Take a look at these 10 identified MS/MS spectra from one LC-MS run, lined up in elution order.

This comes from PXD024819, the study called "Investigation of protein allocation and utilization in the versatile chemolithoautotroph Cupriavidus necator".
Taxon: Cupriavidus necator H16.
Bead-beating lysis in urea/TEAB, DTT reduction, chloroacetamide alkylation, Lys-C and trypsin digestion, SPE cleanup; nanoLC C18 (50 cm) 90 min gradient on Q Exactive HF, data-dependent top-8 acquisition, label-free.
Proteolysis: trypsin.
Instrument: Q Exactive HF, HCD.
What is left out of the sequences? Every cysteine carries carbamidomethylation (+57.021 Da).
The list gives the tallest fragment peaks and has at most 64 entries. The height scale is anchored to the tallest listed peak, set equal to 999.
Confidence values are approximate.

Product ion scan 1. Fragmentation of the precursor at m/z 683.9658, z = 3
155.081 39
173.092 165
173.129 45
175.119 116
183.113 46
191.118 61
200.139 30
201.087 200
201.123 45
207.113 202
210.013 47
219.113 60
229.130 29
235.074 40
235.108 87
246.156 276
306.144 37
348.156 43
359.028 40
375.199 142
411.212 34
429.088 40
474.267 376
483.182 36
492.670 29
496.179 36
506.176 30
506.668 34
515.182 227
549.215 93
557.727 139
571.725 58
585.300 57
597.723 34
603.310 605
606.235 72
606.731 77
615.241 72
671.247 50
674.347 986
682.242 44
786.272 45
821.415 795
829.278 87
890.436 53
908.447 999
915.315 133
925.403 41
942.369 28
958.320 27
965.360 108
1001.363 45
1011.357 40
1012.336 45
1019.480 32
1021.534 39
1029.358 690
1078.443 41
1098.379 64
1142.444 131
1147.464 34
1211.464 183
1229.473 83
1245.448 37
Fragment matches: y1 = 175.119, y2 = 246.156, y3 = 375.199, y4 = 474.267, y5 = 603.310, y6 = 674.347, y7 = 821.415, y7(2+) = 411.212, y8 = 908.447, y9 = 1021.534, y16(2+) = 925.403, b2 = 201.087, b6 = 671.247, b7 = 786.272, b8 = 915.315, b9 = 1029.358, b9(2+) = 515.182, b10 = 1142.444, b10(2+) = 571.725, b11 = 1229.473, b11(2+) = 615.241, y2-NH3 = 229.130, y5-H2O = 585.300, y8-H2O = 890.436, b9-CH4SO = 965.360, b9-H2O = 1011.357, b9-NH3 = 1012.336, b9-H2O(2+) = 506.176, b9-NH3(2+) = 506.668, b10-CH4SO = 1078.443, b11-H2O = 1211.464, b11-H2O(2+) = 606.235, b11-NH3(2+) = 606.731, a2 = 173.092, a9 = 1001.363, int IS-CO = 173.129, int IS-H2O = 183.113, int FA-CO = 191.118, int IS = 201.123, int SF-CO = 207.113, int FA = 219.113, int SF = 235.108, int SFA = 306.144, int FAE = 348.156, int HDEN = 496.179
Candidate peptides: {"AEM[Oxidation]GEHDENISFAEVEAR": 0.99}
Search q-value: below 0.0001; Protein's organism: Cupriavidus necator

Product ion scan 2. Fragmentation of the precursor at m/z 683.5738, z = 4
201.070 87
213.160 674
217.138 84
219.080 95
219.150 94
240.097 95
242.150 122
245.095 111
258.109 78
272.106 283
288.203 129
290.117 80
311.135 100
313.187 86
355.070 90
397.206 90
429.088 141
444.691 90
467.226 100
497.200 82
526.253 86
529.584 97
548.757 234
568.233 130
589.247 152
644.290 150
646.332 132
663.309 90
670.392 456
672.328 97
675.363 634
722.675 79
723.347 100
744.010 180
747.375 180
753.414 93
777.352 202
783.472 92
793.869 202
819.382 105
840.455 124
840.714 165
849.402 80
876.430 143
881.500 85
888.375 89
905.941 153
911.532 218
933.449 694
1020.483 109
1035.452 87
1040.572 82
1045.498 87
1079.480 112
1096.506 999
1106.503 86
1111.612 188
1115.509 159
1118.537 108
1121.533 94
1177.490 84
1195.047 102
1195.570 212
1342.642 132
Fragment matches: y3 = 397.206, y4 = 526.253, y5 = 663.309, y6 = 777.352, y8 = 933.449, y8(2+) = 467.226, y9 = 1096.506, y9(2+) = 548.757, y10 = 1195.570, y11 = 1342.642, y13(2+) = 793.869, y13(3+) = 529.584, y19(2+) = 1115.509, y19(3+) = 744.010, b2 = 213.160, y9-NH3 = 1079.480, y19-H2O(2+) = 1106.503, int MS-H2O = 201.070, int MS = 219.080, int PM[Oxidation] = 245.095, int MSA-H2O = 272.106, int MSA = 290.117, int PSK = 313.187, int PSKDDT = 644.290
Candidate peptides: {"VIMSAPSKDDTPM[Oxidation]FVYGVNHESYK": 0.99}
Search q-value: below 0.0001; Protein's organism: Cupriavidus necator

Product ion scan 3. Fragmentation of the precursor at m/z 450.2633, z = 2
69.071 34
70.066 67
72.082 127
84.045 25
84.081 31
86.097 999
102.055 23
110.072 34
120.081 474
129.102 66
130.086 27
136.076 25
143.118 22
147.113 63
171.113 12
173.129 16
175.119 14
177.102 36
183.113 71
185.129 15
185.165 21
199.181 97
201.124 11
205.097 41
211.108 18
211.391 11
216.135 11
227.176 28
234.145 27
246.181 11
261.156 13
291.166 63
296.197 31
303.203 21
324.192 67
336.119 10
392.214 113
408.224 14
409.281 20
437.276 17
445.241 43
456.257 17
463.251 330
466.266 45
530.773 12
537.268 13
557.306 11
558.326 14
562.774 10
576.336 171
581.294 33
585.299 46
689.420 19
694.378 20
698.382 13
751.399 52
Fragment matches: y1 = 147.113, y2 = 234.145, y3 = 291.166, y4 = 392.214, y5 = 463.251, y6 = 576.336, y7 = 689.420, b2 = 211.108, b3 = 324.192, b4 = 437.276, y1-H2O = 129.102, y1-NH3 = 130.086, y2-H2O = 216.135, y5-H2O = 445.241, y6-H2O = 558.326, a1 = 84.045, a2 = 183.113, a3 = 296.197, a4 = 409.281, int IA = 185.129, int II-CO = 199.181, int II = 227.176, immonium V = 72.082, immonium K-NH3 = 84.081, immonium L/I = 86.097
Candidate peptides: {"[Gln->pyro-Glu]-QVIIATGSK": 0.99}
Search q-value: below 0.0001; Protein's organism: Cupriavidus necator

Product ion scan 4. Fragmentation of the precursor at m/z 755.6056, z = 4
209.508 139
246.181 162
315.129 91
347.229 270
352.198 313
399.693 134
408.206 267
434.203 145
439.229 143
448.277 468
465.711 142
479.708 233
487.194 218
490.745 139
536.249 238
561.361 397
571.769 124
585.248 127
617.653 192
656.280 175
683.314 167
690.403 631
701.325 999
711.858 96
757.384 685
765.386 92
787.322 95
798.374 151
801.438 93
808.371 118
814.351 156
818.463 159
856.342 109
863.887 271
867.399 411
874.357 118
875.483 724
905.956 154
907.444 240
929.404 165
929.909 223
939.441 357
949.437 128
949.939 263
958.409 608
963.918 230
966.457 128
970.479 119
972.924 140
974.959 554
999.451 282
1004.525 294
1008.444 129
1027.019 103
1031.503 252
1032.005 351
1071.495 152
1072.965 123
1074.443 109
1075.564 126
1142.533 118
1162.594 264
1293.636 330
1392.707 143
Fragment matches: y2 = 246.181, y3 = 347.229, y4 = 448.277, y5 = 561.361, y6 = 690.403, y7 = 818.463, y8 = 875.483, y9 = 1004.525, y10 = 1075.564, y11 = 1162.594, y12 = 1293.636, y13 = 1392.707, y14(2+) = 765.386, y17(2+) = 939.441, y18(2+) = 974.959, y19(2+) = 1031.503, b3 = 352.198, b4 = 439.229, b6 = 701.325, b7 = 798.374, b7(2+) = 399.693, b8 = 958.409, b8(2+) = 479.708, b9 = 1071.495, b9(2+) = 536.249, b10 = 1142.533, b10(2+) = 571.769, b14(2+) = 814.351, b15(2+) = 863.887, b16(2+) = 929.404, b17(2+) = 972.924, b18(2+) = 1008.444, b19(2+) = 1072.965, y7-NH3 = 801.438, b6-H2O = 683.314, b17-H2O(2+) = 963.918, int EGQ = 315.129, int HSFD = 487.194, b16(2+) 13C = 929.909, y19(2+) 13C = 1032.005
Candidate peptides: {"TLHSFDPCLACSTHVMSAEGQELTTVK": 0.99}
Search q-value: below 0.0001; Protein's organism: Cupriavidus necator

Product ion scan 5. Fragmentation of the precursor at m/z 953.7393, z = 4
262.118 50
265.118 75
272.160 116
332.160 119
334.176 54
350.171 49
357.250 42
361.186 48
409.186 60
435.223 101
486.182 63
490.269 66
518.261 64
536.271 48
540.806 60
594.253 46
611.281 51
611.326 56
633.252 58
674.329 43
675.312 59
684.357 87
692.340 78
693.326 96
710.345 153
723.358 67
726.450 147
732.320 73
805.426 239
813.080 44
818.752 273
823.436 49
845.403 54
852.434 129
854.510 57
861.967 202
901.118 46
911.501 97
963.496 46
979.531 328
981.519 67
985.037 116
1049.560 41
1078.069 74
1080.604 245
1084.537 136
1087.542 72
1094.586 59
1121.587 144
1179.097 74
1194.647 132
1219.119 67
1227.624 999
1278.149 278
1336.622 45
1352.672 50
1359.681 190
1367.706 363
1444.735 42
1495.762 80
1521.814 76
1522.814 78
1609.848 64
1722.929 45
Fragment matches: y5 = 611.326, y9 = 979.531, y9(2+) = 490.269, y12 = 1367.706, y12(2+) = 684.357, y15 = 1609.848, y15(2+) = 805.426, y16 = 1722.929, y16(2+) = 861.967, y17(2+) = 911.501, y18(2+) = 985.037, y19(2+) = 1049.560, y20(2+) = 1078.069, y21(2+) = 1121.587, y22(2+) = 1179.097, y23(2+) = 1227.624, y23(3+) = 818.752, y24(2+) = 1278.149, y24(3+) = 852.434, y25(2+) = 1359.681, y27(2+) = 1444.735, y27(3+) = 963.496, b3 = 350.171, b5 = 611.281, b6 = 710.345, b7 = 823.436, b10 = 1094.586, y23-NH3(2+) = 1219.119, b3-H2O = 332.160, b5-NH3 = 594.253, b6-H2O = 692.340, b6-NH3 = 693.326, int FN = 262.118, int YT = 265.118, int ITG = 272.160, int GLY = 334.176, int FNV = 361.186, int FFN = 409.186, int TGLY = 435.223, int PDSGE = 486.182, int PDSGEF = 633.252
Candidate peptides: {"TTFFNVITGLYTPDSGEFVLGGKPYQPTAVHEVAR": 0.99}
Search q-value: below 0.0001; Protein's organism: Cupriavidus necator
Probable co-eluting peptide: GQIGAFEASLMNTPM[Oxidation]VNPEQPVEILR, 3+, precursor 953.15. Ions: y6 = 726.450, y7 = 854.510, y9 = 1080.604, y10 = 1194.647

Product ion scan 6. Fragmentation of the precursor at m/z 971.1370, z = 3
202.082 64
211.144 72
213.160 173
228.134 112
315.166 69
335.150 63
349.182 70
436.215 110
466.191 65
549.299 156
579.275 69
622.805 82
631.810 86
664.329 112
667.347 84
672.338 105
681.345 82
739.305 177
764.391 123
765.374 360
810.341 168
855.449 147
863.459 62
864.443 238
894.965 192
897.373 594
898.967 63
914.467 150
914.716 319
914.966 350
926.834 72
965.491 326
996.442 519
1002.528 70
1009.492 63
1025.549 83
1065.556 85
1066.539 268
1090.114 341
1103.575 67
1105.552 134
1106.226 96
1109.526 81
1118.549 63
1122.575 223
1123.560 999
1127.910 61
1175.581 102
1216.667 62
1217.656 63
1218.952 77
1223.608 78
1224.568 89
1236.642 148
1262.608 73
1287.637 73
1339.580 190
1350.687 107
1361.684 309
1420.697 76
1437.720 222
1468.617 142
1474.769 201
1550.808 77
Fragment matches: y2 = 335.150, y3 = 466.191, y4 = 579.275, y5 = 739.305, y6 = 810.341, y7 = 897.373, y8 = 996.442, y9 = 1109.526, y11 = 1339.580, y12 = 1468.617, b2 = 213.160, b8 = 855.449, b9 = 1002.528, b10 = 1103.575, b11 = 1216.667, b22(2+) = 1223.608
Candidate peptides: {"LVVDKDGQFTLNLEDDIVSACLMCR": 0.99}
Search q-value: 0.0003; Protein's organism: Cupriavidus necator

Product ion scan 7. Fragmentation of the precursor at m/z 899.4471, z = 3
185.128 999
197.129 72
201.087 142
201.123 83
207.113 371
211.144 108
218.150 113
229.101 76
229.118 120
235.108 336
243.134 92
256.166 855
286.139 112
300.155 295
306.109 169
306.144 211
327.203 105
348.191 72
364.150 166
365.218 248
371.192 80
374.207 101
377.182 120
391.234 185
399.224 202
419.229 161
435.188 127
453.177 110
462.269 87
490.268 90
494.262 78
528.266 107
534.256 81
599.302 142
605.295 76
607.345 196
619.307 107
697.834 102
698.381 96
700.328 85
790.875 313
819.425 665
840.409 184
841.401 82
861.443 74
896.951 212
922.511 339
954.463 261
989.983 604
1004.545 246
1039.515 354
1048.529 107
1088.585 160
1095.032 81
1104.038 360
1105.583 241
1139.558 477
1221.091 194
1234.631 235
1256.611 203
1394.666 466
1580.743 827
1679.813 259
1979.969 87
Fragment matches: y2 = 218.150, y3 = 365.218, y4 = 494.262, y5 = 607.345, y7 = 819.425, y9 = 1004.545, y10 = 1105.583, y11 = 1234.631, y12 = 1394.666, y12(2+) = 697.834, y13 = 1580.743, y13(2+) = 790.875, y14 = 1679.813, y14(2+) = 840.409, y15(2+) = 896.951, y16(2+) = 954.463, y17(2+) = 989.983, y18(2+) = 1039.515, y19(2+) = 1104.038, y20(2+) = 1139.558, y21(2+) = 1221.091, y22(2+) = 1256.611, b2 = 185.128, b3 = 256.166, b4 = 419.229, b5 = 490.268, b6 = 619.307, y2-NH3 = 201.123, y3-NH3 = 348.191, y19-H2O(2+) = 1095.032, a4 = 391.234, a5 = 462.269, int AE = 201.087, int AY-CO = 207.113, int EV = 229.118, int AY = 235.108, int LE = 243.134, int VAD = 286.139, int AEV = 300.155, int AYA = 306.144, int YAE = 364.150, int AEVA = 371.192, int VADL = 399.224, int AYAE = 435.188
Candidate peptides: {"ALAYAEVADLVWCETGKPDLEFAK": 0.99}
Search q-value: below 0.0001; Protein's organism: Cupriavidus necator

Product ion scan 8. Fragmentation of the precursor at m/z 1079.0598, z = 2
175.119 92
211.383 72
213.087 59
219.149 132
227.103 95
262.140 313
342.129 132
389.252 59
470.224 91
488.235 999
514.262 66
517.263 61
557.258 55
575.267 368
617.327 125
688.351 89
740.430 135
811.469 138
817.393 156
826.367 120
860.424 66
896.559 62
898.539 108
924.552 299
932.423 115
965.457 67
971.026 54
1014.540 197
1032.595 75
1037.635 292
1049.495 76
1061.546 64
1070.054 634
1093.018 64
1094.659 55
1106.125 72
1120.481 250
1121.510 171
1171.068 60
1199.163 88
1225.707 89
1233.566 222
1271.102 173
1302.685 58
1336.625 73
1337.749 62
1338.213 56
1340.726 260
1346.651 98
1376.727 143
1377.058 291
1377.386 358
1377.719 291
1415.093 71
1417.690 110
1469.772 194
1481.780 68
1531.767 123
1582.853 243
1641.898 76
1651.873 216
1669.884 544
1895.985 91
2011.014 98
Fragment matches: y2 = 262.140, y4 = 488.235, y5 = 575.267, y6 = 688.351, y7 = 817.393, y8 = 932.423, y10 = 1120.481, y11 = 1233.566, y12 = 1346.651, y13 = 1417.690, y18(2+) = 1014.540, b4 = 514.262, b6 = 740.430, b7 = 811.469, b8 = 924.552, b9 = 1037.635, b10 = 1094.659, b11 = 1225.707, b12 = 1340.726, b13 = 1469.772, b14 = 1582.853, b15 = 1669.884, b17 = 1895.985, b18 = 2011.014, y4-H2O = 470.224, y5-H2O = 557.258, b15-H2O = 1651.873, a8 = 896.559, a15 = 1641.898, p-H2O(2+) = 1070.054, int PE = 227.103, int PED = 342.129
Candidate peptides: {"ELRDIIAILGMDELSPEDK": 0.99}
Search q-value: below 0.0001; Protein's organism: Cupriavidus necator

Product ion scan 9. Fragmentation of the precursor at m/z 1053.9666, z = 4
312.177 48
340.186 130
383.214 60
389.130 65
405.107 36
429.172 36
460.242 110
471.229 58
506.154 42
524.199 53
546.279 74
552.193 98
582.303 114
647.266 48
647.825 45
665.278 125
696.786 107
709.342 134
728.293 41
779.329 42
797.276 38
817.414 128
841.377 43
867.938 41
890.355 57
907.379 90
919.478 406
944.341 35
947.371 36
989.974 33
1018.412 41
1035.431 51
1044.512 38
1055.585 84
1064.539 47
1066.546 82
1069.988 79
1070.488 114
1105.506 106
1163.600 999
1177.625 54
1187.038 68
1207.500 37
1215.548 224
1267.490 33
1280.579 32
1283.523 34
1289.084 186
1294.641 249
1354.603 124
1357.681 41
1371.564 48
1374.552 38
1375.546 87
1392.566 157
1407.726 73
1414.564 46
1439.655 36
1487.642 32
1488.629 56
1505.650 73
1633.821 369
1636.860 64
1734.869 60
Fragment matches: y2 = 312.177, y3 = 383.214, y4 = 546.279, y5 = 709.342, y7 = 919.478, y7(2+) = 460.242, y8 = 1066.546, y9 = 1163.600, y9(2+) = 582.303, y10 = 1294.641, y10(2+) = 647.825, y11 = 1407.726, y13 = 1633.821, y13(2+) = 817.414, y14 = 1734.869, y14(2+) = 867.938, y16(2+) = 989.974, y17(2+) = 1069.988, y18(2+) = 1105.506, y19(2+) = 1187.038, y20(2+) = 1215.548, y21(2+) = 1289.084, y22(2+) = 1354.603, y24(2+) = 1439.655, b4 = 389.130, b5 = 552.193, b6 = 665.278, b8 = 907.379, b10 = 1035.431, b14 = 1392.566, b15 = 1505.650, y21-NH3(2+) = 1280.579, b6-H2O = 647.266, b8-NH3 = 890.355, b9-NH3 = 947.371, b10-NH3 = 1018.412, b14-H2O = 1374.552, b14-NH3 = 1375.546, b15-H2O = 1487.642, b15-NH3 = 1488.629, a5 = 524.199, int PEL = 340.186, int CDE = 405.107, int PELM = 471.229, int CDET = 506.154, y17(2+) 13C = 1070.488
Candidate peptides: {"ASDDYLNQGAGDQGLMFGYACDETPELMPFPIYYAHR": 0.99}
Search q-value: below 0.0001; Protein's organism: Cupriavidus necator

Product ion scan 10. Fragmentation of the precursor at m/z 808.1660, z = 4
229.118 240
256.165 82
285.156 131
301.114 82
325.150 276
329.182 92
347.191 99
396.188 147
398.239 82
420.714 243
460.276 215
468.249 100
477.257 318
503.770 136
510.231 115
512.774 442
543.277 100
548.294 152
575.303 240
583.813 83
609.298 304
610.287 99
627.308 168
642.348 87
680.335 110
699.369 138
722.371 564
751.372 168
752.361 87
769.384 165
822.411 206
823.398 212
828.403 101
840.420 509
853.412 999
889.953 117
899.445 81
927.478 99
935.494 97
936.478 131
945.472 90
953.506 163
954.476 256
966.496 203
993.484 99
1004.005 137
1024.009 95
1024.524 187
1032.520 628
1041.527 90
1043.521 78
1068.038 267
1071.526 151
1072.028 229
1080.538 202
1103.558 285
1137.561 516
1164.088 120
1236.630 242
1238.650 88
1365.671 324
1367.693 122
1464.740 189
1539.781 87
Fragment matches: y3 = 347.191, y4 = 460.276, y5 = 575.303, y6 = 722.371, y7 = 853.412, y8 = 966.496, y9 = 1080.538, y10 = 1137.561, y11 = 1236.630, y12 = 1365.671, y13 = 1464.740, y16(2+) = 889.953, y17(2+) = 954.476, y18(2+) = 1004.005, y19(2+) = 1032.520, y20(2+) = 1068.038, y21(2+) = 1103.558, b2 = 229.118, b6 = 627.308, b8 = 769.384, b9 = 840.420, b10 = 953.506, y3-H2O = 329.182, y17-H2O(2+) = 945.472, y19-NH3(2+) = 1024.009, b3-H2O = 325.150, b4-H2O = 396.188, b5-H2O = 510.231, b6-H2O = 609.298, b6-NH3 = 610.287, b7-H2O = 680.335, b8-H2O = 751.372, b8-NH3 = 752.361, b9-H2O = 822.411, b9-NH3 = 823.398, b10-H2O = 935.494, b10-NH3 = 936.478, int AAL = 256.165, int VNA = 285.156
Candidate peptides: {"EVNANVAAALAAAGVEADKVEVGNIMFDLEAK": 0.99}
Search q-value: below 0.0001; Protein's organism: Cupriavidus necator